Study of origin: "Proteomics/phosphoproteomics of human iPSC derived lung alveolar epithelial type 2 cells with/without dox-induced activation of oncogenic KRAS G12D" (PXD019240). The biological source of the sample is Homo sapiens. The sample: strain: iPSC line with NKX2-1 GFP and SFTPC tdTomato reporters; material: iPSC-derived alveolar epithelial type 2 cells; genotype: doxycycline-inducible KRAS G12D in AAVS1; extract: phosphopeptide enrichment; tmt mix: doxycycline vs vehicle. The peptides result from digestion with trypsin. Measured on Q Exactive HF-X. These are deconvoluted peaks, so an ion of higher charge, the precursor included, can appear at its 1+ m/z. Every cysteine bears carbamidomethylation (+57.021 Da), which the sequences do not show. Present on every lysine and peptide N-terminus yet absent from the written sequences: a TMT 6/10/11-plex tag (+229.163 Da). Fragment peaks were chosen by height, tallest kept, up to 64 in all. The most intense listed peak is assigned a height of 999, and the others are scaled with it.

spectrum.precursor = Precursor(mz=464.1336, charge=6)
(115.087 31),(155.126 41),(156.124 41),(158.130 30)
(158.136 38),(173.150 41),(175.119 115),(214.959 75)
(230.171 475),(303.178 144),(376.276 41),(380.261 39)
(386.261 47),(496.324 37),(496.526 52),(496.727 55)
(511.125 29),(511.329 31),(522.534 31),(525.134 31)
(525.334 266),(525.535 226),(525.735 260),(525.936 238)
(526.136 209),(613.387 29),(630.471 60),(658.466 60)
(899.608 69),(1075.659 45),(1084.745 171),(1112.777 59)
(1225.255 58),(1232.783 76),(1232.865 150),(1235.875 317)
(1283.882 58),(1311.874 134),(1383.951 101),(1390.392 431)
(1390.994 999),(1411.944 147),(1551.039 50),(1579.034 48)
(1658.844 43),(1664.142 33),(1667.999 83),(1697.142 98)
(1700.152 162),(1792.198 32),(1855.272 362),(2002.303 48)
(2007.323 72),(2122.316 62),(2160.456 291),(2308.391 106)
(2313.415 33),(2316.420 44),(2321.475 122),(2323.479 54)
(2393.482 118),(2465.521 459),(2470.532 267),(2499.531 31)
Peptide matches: {"AKPKPPKQAQKEQR": "90%"}
Formula: C111[13C]20H224N29[15N]5O30
Precursor error: +0.3 ppm
Intensity explained: 19%
Cleavages seen: 6 of 13
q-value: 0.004
Protein match: TBC1 domain family member 10A (TBC1D10A, Q9BXI6)
Measured neutral mass: 2778.758 Da
Residues whose order the peaks leave open: A1-K2, P3-K4, P5-K7, A9-E12
Peaks accounted for:
175.119 y_1+
303.178 y_2+
1667.999 y_10+
2122.316 y_12+
658.466 b_2+
1112.777 b_4+
1664.142 b_7+
1792.198 b_8+
630.471 a_2+
1390.392 prec++
230.171 whole tag